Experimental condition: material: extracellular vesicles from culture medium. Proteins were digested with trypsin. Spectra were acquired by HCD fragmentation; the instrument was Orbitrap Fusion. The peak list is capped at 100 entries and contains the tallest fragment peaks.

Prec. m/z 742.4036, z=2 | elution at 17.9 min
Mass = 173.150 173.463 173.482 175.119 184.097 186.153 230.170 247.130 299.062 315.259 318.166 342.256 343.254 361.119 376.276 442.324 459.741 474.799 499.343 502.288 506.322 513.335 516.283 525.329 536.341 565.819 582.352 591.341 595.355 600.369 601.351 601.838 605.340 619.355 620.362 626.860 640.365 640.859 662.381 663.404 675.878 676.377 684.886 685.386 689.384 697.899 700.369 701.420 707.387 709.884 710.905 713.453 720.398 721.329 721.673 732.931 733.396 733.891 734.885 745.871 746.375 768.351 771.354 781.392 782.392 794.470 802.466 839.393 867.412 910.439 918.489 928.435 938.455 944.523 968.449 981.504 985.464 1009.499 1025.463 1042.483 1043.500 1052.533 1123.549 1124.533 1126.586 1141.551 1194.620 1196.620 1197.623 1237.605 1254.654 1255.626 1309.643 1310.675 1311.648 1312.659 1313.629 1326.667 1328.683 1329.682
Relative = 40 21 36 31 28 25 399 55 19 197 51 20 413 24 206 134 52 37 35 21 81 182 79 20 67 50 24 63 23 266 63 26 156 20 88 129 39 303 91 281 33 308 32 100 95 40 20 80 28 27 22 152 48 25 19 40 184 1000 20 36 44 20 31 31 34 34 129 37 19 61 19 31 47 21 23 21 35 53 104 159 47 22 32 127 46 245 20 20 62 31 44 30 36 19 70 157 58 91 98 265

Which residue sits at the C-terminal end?
K, that is, lysine.

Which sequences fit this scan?
[TMT6plex]-IYGGC[Trioxidation]LSHK[TMT6plex] - high

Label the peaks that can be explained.
230.170 tag ion, 315.259 a1, 343.254 b1, 376.276 y1, 506.322 b2, 513.335 y2, 582.352 y3-H2O, 600.369 y3, 620.362 b4, 713.453 y4, 733.396 precursor-H2O^2, 733.891 precursor-NH3^2, 771.354 b5, 1123.549 y8-H2O, 1124.533 y8-NH3, 1141.551 y8

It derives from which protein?
Uncharacterized protein (CHLRE_16g661050v5, A8J8P4), residues 75 to 83.

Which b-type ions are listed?
b1, b2, b4 and b5.

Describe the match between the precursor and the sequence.
The theoretical m/z is 742.4026, which gives an error of +1.3 ppm.

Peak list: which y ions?
y1, y2, y3, y4 and y8.